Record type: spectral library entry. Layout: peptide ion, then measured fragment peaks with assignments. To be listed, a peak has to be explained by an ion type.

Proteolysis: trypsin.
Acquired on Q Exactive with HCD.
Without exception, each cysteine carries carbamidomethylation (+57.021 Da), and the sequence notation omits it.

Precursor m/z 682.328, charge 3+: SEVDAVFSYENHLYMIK
147.113  36 = y1
189.087  100 = a2
199.072  5 = b2-H2O
217.082  99 = b2
260.197  13 = y2
286.140  55 = int(VDA)
316.151  6 = b3
391.238  8 = y3
554.302  10 = y4
649.317  7 = y10++
667.386  5 = y5
722.852  10 = y11++
804.443  5 = y6
918.489  4 = y7
1047.538  4 = y8
1210.595  4 = y9
1297.629  6 = y10
1298.624  6 = y10 13C
1444.694  5 = y11
Match probability: 0.99